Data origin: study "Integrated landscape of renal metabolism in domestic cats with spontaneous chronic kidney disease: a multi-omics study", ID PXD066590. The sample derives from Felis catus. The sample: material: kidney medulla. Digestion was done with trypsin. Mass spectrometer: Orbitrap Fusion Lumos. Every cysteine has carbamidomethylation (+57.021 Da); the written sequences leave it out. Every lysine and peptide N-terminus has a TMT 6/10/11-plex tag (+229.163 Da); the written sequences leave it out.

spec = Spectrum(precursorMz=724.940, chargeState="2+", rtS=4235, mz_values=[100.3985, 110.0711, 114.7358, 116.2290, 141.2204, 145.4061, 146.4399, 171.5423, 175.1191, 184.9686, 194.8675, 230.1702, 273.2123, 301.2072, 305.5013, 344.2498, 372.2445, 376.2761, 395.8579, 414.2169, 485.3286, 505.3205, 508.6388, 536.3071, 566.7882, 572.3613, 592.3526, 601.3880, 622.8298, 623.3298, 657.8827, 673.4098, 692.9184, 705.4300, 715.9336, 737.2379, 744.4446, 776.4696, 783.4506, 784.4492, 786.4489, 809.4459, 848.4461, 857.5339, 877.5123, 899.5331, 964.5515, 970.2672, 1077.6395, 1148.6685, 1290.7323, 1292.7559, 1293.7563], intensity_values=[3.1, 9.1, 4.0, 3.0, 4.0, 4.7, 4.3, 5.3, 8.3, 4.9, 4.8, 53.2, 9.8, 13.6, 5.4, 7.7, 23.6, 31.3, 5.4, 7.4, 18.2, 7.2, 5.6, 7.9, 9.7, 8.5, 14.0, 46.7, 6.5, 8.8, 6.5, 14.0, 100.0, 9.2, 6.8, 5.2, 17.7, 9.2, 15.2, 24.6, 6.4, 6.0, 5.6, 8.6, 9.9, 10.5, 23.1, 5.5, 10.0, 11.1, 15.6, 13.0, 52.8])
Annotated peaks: 376.2761 -> y1, 505.3205 -> y2, 592.3526 -> y3, 705.4300 -> y4, 776.4696 -> y5, 877.5123 -> y6, 964.5515 -> y7, 1077.6395 -> y8, 1148.6685 -> y9, 301.2072 -> b1, 372.2445 -> b2, 485.3286 -> b3, 572.3613 -> b4, 673.4098 -> b5, 744.4446 -> b6, 857.5339 -> b7, 273.2123 -> a1, 344.2498 -> a2, 715.9336 -> p-H2O^2, 230.1702 -> whole tag
Candidates, best first:
1. AALSTALSEK - 99%
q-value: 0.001 | Organism: Felis catus | Cleavage: one end was not made by the enzyme | Order not shown by the fragments: none